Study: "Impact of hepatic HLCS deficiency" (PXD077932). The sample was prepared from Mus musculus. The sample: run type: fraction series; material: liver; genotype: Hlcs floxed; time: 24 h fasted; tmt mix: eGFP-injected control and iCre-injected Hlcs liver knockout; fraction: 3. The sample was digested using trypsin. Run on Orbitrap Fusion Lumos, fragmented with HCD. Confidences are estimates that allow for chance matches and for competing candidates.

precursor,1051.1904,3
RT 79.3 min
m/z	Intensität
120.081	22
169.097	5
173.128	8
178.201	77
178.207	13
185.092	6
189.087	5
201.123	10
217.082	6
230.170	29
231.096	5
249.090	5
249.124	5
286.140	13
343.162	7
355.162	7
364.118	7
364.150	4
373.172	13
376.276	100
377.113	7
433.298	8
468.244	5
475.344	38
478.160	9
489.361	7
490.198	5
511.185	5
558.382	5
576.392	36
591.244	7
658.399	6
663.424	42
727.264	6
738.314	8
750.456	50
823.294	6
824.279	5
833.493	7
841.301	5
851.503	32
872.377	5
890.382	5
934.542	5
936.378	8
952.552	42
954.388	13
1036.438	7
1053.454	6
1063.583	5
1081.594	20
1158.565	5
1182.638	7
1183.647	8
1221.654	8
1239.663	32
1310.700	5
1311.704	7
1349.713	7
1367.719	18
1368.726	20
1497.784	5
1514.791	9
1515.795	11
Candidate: SEFTM(+15.99)DNLVVSIGDLFGAGTETTSSTVK(+229.16)
Confidence: confident
Mods: oxidation on M5 and a TMT 6/10/11-plex tag on K28; Calculated mass: 3150.5481 Da; Precursor error: +0.4 ppm; Share of listed intensity explained: 81%; Bonds covered: 19 of 27; Species: Mus musculus
Annotated peaks:
mz,ion
120.081,F immonium
173.128,SI-CO internal
189.087,a2+
201.123,SI internal
217.082,b2+
230.170,intact tag
231.096,TE internal
249.090,TM(+15.99) internal
249.124,FT internal
286.140,IGD internal
343.162,DNL internal
364.118,TM(+15.99)D internal
364.150,b3+
373.172,SIGD internal
376.276,y1+
377.113,M(+15.99)DN internal
475.344,y2+
478.160,TM(+15.99)DN internal
490.198,M(+15.99)DNL internal
511.185,FTM(+15.99)D internal
558.382,y3-H2O+
576.392,y3+
663.424,y4+
727.264,b6+
750.456,y5+
823.294,b7-H2O+
824.279,b7-NH3+
833.493,y6-H2O+
841.301,b7+
851.503,y6+
934.542,y7-H2O+
936.378,b8-H2O+
952.552,y7+
954.388,b8+
1036.438,b9-NH3+
1053.454,b9+
1063.583,y8-H2O+
1081.594,y8+
1182.638,y9+
1183.647,y9+ isotope
1221.654,y10-H2O+
1239.663,y10+
1310.700,y11+
1311.704,y11+ isotope
1349.713,y12-H2O+
1367.719,y12+
1368.726,y12+ isotope
1514.791,y13+
1515.795,y13+ isotope